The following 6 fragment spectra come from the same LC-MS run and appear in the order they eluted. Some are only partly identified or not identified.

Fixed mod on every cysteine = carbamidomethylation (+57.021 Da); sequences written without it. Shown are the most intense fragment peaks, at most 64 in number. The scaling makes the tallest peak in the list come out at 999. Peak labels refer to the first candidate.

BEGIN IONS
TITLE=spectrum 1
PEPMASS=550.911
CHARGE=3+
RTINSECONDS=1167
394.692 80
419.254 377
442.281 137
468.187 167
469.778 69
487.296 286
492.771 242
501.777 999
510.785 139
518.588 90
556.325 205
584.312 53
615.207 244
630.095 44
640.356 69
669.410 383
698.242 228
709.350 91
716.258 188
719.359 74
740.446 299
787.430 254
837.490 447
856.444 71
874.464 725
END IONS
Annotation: no ion series assigned
Candidates, best first: no peptide assigned
Precursor neutral mass: 1649.711 Da

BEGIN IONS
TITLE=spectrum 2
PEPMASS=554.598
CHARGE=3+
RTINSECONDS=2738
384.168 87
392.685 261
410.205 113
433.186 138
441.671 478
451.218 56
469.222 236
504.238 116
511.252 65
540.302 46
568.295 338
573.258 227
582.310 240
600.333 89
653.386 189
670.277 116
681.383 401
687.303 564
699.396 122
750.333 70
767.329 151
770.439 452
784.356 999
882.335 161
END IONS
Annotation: no ion series assigned
Candidates, best first: no confident match
Precursor neutral mass: 1660.772 Da

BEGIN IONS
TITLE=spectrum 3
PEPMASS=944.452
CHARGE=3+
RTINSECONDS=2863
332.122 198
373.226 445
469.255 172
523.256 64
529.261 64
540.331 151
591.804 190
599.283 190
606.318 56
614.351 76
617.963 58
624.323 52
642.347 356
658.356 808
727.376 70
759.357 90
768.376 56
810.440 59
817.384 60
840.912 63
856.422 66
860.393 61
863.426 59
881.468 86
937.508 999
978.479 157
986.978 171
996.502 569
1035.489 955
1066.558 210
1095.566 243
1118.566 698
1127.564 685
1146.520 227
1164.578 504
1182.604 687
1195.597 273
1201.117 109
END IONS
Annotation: no ion series assigned
Candidates, best first: no peptide assigned
Precursor neutral mass: 2830.334 Da

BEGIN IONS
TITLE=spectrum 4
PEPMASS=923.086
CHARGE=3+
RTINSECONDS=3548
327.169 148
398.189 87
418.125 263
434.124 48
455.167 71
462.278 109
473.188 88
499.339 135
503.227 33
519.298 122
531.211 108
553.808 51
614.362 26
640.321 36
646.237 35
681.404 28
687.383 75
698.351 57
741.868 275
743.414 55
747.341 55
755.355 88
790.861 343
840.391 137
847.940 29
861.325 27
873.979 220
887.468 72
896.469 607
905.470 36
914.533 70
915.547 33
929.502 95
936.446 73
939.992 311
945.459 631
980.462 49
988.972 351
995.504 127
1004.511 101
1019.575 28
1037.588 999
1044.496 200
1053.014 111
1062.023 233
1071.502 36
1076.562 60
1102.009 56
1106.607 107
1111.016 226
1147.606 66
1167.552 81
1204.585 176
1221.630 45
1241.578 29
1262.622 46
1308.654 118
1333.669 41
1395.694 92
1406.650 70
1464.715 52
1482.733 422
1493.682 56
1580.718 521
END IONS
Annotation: no ion series assigned
Candidates, best first: not identified
Precursor neutral mass: 2766.236 Da

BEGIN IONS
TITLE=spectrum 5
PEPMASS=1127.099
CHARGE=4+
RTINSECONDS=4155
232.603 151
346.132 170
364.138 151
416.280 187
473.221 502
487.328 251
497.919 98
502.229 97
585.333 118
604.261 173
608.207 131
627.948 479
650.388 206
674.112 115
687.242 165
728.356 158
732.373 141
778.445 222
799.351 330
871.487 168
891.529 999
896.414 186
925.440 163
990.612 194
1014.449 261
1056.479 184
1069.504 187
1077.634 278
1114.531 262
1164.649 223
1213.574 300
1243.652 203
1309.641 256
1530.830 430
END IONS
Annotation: no ion series assigned
Candidates, best first: unknown
Precursor neutral mass: 4504.367 Da

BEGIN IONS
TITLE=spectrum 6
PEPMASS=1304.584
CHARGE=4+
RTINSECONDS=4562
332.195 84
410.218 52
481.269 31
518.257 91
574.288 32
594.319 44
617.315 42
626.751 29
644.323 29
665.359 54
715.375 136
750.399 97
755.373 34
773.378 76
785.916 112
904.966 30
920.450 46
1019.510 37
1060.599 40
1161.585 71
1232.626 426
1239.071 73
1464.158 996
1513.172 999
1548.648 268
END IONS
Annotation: no ion series assigned
Candidates, best first: no confident match
Precursor neutral mass: 5214.307 Da

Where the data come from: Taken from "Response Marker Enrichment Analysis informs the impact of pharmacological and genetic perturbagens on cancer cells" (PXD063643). The sample under study is from Homo sapiens. This study builds and validates an enrichment method, Response Marker Enrichment Analysis, for inferring the effects of drugs on cancer cells from proteomics data. In this phosphoproteomics set, three acute myeloid leukaemia cell lines (P31/FUJ, MV4-11, HL-60) were treated with cytarabine for 2, 6 or 24 hours or left as controls, in triplicate, to build compound activity marker signatures. Conditions of this sample: strain: P31/FUJ; material: acute myeloid leukaemia cell line cells; health: acute myeloid leukaemia; treatment: cytarabine; dose: 2 µM; time: 2 h; extract: phosphopeptide enrichment (TiO2). The proteins underwent trypsin digestion. What were the spectra measured on? Q Exactive.